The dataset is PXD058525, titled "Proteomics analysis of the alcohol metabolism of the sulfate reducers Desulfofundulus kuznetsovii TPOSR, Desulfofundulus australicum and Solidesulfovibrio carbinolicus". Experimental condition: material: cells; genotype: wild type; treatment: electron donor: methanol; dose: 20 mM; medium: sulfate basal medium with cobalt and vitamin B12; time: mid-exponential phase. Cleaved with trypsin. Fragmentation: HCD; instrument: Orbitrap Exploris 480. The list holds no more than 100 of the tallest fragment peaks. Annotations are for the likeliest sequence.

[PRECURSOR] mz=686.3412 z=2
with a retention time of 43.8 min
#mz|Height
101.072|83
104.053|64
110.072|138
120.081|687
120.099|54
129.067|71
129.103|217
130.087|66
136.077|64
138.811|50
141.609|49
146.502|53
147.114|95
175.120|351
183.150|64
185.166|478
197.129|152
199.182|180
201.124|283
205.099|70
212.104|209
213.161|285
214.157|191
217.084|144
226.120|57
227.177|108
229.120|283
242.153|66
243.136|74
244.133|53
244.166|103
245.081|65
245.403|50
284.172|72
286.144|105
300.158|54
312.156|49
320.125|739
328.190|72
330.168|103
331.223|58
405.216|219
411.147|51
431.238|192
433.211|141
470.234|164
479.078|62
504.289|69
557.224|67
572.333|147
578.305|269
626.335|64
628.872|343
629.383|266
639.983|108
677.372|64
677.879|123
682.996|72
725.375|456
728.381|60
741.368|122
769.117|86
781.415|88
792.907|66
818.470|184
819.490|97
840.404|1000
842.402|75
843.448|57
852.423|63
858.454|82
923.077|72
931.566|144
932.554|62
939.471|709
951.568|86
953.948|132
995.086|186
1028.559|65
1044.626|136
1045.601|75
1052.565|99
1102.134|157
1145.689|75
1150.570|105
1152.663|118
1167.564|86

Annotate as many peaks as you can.
y1 175.120, y4 431.238, y5 578.305, y6 725.375, y7 840.404, y8 939.471, y8²⁺ 470.234, y9 1052.565, b2 205.099, b3 320.125, b4 433.211, y10-NH3 1150.570, a4 405.216, internal-DLV 328.190, imm. Q 101.072, imm. F 120.081

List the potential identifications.
FGDLVDFFGAQR (99%)

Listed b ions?
b2, b3 and b4.

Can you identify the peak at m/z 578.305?
Ion y5 is the peak at m/z 578.305: the last 5 residues (FGAQR), charge 1+.

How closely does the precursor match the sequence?
m/z (calc) = 686.3382; error = +4.3 ppm.

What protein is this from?
Polya polymerase (C3Y92_10580, A0A4P6HM11, Solidesulfovibrio carbinolicus), residues 599 to 610.